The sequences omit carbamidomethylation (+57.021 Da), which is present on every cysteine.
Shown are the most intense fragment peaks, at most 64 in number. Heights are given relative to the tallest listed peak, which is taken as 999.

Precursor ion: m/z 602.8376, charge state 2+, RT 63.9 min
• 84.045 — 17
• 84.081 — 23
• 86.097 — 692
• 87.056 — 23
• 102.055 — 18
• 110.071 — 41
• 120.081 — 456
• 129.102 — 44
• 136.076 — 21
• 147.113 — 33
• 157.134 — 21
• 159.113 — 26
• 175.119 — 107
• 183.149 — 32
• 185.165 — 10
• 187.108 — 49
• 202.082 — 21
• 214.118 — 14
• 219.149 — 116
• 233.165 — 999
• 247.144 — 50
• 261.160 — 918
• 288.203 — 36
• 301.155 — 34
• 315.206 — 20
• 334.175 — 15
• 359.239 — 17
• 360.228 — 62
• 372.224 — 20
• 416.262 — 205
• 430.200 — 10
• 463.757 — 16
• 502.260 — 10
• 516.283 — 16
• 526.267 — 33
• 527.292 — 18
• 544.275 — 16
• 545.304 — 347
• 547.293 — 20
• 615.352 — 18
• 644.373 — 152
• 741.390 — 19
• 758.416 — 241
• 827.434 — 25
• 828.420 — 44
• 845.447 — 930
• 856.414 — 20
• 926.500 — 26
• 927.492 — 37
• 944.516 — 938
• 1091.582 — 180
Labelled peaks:
- y1, 175.119
- y2, 288.203
- y3, 359.239
- y4, 416.262
- y5, 545.304
- y6, 644.373
- y7, 758.416
- y8, 845.447
- y9, 944.516
- y10, 1091.582
- b2, 261.160
- b3, 360.228
- y5-H2O, 527.292
- y7-NH3, 741.390
- y8-H2O, 827.434
- y9-H2O, 926.500
- y9-NH3, 927.492
- y9-H2O^2, 463.757
- b5-NH3, 544.275
- b8-H2O, 828.420
- a2, 233.165
- VS-CO internal, 159.113
- VS internal, 187.108
- SN internal, 202.082
- NV internal, 214.118
- FV-CO internal, 219.149
- FV internal, 247.144
- FVS internal, 334.175
- E-H2O immonium, 84.045
- L/I immonium, 86.097
- N immonium, 87.056
- E immonium, 102.055
- F immonium, 120.081
Proposed sequence: IFVSNVEGAIR - firm, 99%
Molecular formula: C54H89N15O16
Bond coverage: 10 of 10
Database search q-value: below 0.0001

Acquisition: Sample: Methylocystis hydrogenophila. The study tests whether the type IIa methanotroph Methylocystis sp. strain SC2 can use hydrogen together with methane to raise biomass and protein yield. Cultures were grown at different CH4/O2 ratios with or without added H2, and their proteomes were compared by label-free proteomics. Experimental condition: strain: SC2; material: cells. The proteins had been digested by trypsin. Which instrument? Q Exactive.